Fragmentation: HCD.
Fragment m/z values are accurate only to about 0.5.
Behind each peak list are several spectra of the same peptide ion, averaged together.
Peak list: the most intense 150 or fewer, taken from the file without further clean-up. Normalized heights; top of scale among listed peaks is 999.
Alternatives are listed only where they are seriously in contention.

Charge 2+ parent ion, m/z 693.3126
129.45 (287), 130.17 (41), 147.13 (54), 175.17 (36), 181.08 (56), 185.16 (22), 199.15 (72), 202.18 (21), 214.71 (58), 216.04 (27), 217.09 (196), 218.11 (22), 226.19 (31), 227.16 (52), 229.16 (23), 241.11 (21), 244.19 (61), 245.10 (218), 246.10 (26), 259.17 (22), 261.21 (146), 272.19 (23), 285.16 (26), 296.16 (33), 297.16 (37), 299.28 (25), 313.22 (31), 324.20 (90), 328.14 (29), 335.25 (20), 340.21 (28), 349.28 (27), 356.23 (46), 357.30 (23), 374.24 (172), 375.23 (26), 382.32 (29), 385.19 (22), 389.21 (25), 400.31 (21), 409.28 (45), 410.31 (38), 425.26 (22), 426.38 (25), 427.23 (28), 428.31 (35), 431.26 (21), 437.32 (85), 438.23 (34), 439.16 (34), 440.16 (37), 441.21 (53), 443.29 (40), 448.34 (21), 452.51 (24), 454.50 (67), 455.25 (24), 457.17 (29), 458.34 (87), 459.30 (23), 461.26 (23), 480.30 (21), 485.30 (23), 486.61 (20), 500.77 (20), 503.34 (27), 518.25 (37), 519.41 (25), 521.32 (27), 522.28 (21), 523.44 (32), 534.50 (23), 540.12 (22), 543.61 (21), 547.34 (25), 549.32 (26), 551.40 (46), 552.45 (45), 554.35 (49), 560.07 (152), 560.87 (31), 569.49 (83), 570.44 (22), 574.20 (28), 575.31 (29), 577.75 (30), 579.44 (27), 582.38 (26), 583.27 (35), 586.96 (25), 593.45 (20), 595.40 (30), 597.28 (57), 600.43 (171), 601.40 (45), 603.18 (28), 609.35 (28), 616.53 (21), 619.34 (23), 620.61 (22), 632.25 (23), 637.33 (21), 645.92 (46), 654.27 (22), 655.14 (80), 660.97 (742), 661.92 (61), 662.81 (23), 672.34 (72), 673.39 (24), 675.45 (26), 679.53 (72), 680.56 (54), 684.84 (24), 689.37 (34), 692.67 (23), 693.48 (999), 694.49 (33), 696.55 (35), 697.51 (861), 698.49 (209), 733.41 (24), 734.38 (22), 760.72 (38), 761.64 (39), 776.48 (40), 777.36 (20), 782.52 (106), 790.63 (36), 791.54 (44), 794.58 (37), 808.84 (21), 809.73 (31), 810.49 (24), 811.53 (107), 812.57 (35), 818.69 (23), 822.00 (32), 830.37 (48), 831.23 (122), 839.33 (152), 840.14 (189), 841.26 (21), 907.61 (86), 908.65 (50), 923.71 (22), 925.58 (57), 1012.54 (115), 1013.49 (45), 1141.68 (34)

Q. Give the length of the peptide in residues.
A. Residues: 12.

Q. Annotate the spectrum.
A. 130.17 -> y1-NH3; 147.13 -> y1; 217.09 -> a2; 227.16 -> b2-H2O; 244.19 -> y2-NH3; 245.10 -> b2; 261.21 -> y2; 374.24 -> b3 or y3; 443.29 -> b4-H2O; 461.26 -> b4; 503.34 -> y4; 575.31 -> b5; 582.38 -> y5-H2O; 600.43 -> y5; 601.40 -> y5 M+1; 672.34 -> b6-NH3; 673.39 -> b6-NH3 M+1; 679.53 -> y6-H2O; 689.37 -> b6; 697.51 -> y6; 698.49 -> y6 M+1; 811.53 -> y7; 812.57 -> y7 M+1; 907.61 -> y8-H2O; 908.65 -> y8-H2O M+1; 925.58 -> y8; 1012.54 -> y9; 1013.49 -> y9 M+1; 1141.68 -> y10

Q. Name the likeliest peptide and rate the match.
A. DEESNNPPEINK - high, 99%

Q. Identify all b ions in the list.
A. b2, b4, b5 and b6.

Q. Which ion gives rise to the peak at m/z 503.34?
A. m/z 503.34 is labelled y4, which refers to the last 4 residues (EINK), charge 1+.

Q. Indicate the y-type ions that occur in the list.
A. y1, y2, y4, y5, y6, y7, y8, y9 and y10.